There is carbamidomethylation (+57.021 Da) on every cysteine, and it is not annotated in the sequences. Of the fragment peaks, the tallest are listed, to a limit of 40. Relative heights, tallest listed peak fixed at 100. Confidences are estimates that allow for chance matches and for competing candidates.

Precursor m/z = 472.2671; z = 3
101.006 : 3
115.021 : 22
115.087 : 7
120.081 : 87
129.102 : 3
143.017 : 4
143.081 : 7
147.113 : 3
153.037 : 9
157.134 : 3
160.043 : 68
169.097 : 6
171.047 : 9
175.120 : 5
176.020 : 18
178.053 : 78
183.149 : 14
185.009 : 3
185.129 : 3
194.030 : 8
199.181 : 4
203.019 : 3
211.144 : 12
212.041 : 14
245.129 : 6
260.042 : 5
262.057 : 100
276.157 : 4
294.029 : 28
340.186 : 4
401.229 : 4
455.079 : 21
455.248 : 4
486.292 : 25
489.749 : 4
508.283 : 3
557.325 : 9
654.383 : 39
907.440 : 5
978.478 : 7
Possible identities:
1. IPLIASDTDSVKR	0.90
Molecular formula: C61H107N17O21; Error: -2.3 ppm; Share of listed intensity explained: 7%; Backbone bonds with an ion: 4 of 12; Measured neutral mass: 1413.779 Da; Order taken from the database: I1-P2, S6-K12
Peak identities: 175.120 is y1 | 183.149 is a2 | 211.144 is b2 | 489.749 is y9²⁺ | 907.440 is y8 | 978.478 is y9

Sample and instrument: Protein cleavage by trypsin. MS instrument: Orbitrap Fusion. Peaks come from MaxQuant's processed lists, in which most multiply charged fragments are given as 1+.